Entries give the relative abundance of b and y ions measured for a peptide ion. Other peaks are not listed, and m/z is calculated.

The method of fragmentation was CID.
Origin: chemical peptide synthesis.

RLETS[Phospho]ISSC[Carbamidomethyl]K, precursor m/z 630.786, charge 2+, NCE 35
(481.208 999) [y4]
(594.292 809) [y5]
(399.235 579) [b3]
(394.175 490) [y3]
(307.143 320) [y2]
(434.202 300) [b7(2+)]
(500.283 280) [b4]
(270.192 190) [b2]
(557.734 190) [b9(2+)]
(1114.460 150) [b9]
(862.338 120) [y7]
(761.290 90) [y6]
(552.736 80) [y9(2+)]
(867.397 80) [b7]
(780.365 50) [b6]
(1104.464 50) [y9]
(954.429 40) [b8]
(297.649 30) [y5(2+)]
(381.149 20) [y6(2+)]
(431.672 20) [y7(2+)]
(477.718 20) [b8(2+)]
(496.194 20) [y8(2+)]
(667.281 20) [b5]
(991.380 20) [y8]

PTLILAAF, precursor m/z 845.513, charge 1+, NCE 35
(680.434 999) [b7]
(609.397 519) [b6]
(538.360 180) [b5]
(425.276 140) [b4]
(312.192 40) [b3]
(421.245 20) [y4]
(534.329 20) [y5]
(647.413 20) [y6]

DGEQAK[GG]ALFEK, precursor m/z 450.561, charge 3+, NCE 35
(607.345 999) [y5]
(425.245 819) [y6(2+)]
(423.224 779) [y3]
(602.286 599) [b10(2+)]
(536.308 559) [y4]
(372.170 330) [b6(2+)]
(501.194 270) [b5]
(430.157 240) [b4]
(589.314 220) [y9(2+)]
(407.688 200) [b7(2+)]
(537.764 200) [b9(2+)]
(460.764 170) [y7(2+)]
(302.098 140) [b3]
(617.825 140) [y10(2+)]
(268.658 130) [y4(2+)]
(524.793 130) [y8(2+)]
(464.230 120) [b8(2+)]
(304.176 80) [y5(2+)]
(173.056 60) [b2]
(276.155 60) [y2]
(147.113 50) [y1]
(743.332 50) [b6]
(814.369 50) [b7]
(212.116 10) [y3(2+)]

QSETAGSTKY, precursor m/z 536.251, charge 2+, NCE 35
(555.277 999) [y5]
(727.362 669) [y7]
(445.714 629) [b9(2+)]
(182.081 589) [y1]
(411.224 519) [y3]
(626.314 519) [y6]
(428.706 310) [y8(2+)]
(890.421 290) [b9]
(856.405 250) [y8]
(310.176 220) [y2]
(498.256 210) [y4]
(446.188 200) [b4]
(762.326 150) [b8]
(472.222 140) [y9(2+)]
(661.279 120) [b7]
(216.098 70) [b2]
(943.437 60) [y9]
(345.140 50) [b3]
(574.247 40) [b6]
(364.185 20) [y7(2+)]
(517.225 20) [b5]

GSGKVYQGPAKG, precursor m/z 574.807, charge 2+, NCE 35
(557.304 999) [y6]
(720.367 789) [y7]
(945.479 539) [b10]
(819.436 460) [y8]
(502.780 400) [y10(2+)]
(429.246 370) [y5]
(546.296 340) [y11(2+)]
(537.291 260) [b11(2+)]
(372.224 130) [y4]
(474.269 100) [y9(2+)]
(592.309 100) [b6]
(777.389 100) [b8]
(437.725 90) [b9(2+)]
(279.156 70) [y6(2+)]
(330.177 70) [b4]
(473.243 70) [b10(2+)]
(204.134 50) [y2]
(1004.552 50) [y10]
(410.222 40) [y8(2+)]
(360.687 30) [y7(2+)]
(874.442 30) [b9]
(947.531 30) [y9]
(275.171 20) [y3]

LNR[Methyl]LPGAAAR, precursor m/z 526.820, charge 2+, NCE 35
(542.305 999) [y6]
(655.389 599) [y7]
(404.245 470) [b8(2+)]
(878.521 450) [b9]
(398.251 240) [b3]
(807.484 220) [b8]
(511.335 210) [b4]
(470.278 200) [y9(2+)]
(175.119 190) [y1]
(736.446 140) [b7]
(413.256 110) [y8(2+)]
(228.134 90) [b2]
(333.208 80) [b6(2+)]
(445.252 60) [y5]
(439.764 40) [b9(2+)]
(665.409 40) [b6]
(223.130 30) [y5(2+)]
(317.193 30) [y3]
(368.727 30) [b7(2+)]
(388.230 30) [y4]
(246.156 20) [y2]
(271.656 20) [y6(2+)]
(328.198 20) [y7(2+)]
(608.388 10) [b5]

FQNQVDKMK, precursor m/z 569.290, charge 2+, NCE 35
(862.445 999) [y7]
(406.248 521) [y3]
(991.467 478) [b8]
(732.331 391) [b6]
(521.275 348) [y4]
(276.134 304) [b2]
(620.344 304) [y5]
(431.726 261) [y7(2+)]
(495.755 261) [y8(2+)]
(518.236 217) [b4]
(748.402 217) [y6]
(390.177 174) [b3]
(278.153 130) [y2]
(617.304 87) [b5]
(860.426 87) [b7]
(990.504 87) [y8]

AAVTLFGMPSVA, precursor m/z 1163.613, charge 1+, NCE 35
(791.412 999) [b8]
(1074.565 629) [b11]
(603.350 190) [b6]
(660.372 120) [b7]
(708.339 70) [y7]
(975.497 60) [b10]
(561.270 50) [y6]
(821.423 50) [y8]
(888.465 50) [b9]
(504.249 40) [y5]
(373.208 30) [y4]
(922.470 30) [y9]
(1021.539 30) [y10]
(1092.576 10) [y11]

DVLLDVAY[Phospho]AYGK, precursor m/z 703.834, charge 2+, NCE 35
(966.397 999) [y8]
(752.302 819) [y6]
(681.264 769) [y5]
(596.786 599) [y10(2+)]
(655.366 509) [b6]
(1079.481 450) [y9]
(851.370 380) [y7]
(726.403 350) [b7]
(328.187 340) [b3]
(441.271 220) [b4]
(1203.533 220) [b10]
(556.298 190) [b5]
(438.235 170) [y4]
(969.433 150) [b8]
(1040.470 140) [b9]
(1260.555 140) [b11]
(1192.565 120) [y10]
(367.198 110) [y3]
(215.103 70) [b2]
(540.244 50) [y9(2+)]
(204.134 30) [y2]
(646.320 30) [y11(2+)]
(376.654 10) [y6(2+)]

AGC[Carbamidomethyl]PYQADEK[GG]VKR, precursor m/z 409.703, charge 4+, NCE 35
(480.267 999) [y7(2+)]
(544.296 260) [y8(2+)]
(449.905 250) [y10(3+)]
(444.749 240) [y6(2+)]
(503.249 210) [y11(3+)]
(549.213 130) [b5]
(289.096 50) [b3]
(386.149 50) [b4]
(387.235 50) [y5(2+)]
(320.514 40) [y7(3+)]
(363.200 30) [y8(3+)]
(522.256 30) [y12(3+)]
(677.271 30) [b6]
(129.066 20) [b2]
(674.354 20) [y10(2+)]

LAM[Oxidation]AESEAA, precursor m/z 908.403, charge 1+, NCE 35
(819.355 999) [b8]
(748.318 460) [b7]
(532.244 140) [b5]
(619.276 80) [b6]
(724.282 40) [y7]
(403.201 20) [b4]
(577.246 20) [y6]

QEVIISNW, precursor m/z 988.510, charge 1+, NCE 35
(583.345 999) [b5]
(784.420 913) [b7]
(470.261 714) [b4]
(670.377 585) [b6]
(632.340 571) [y5]
(519.256 471) [y4]
(357.177 442) [b3]
(731.409 342) [y6]
(406.172 143) [y3]
(319.140 71) [y2]
(860.451 71) [y7]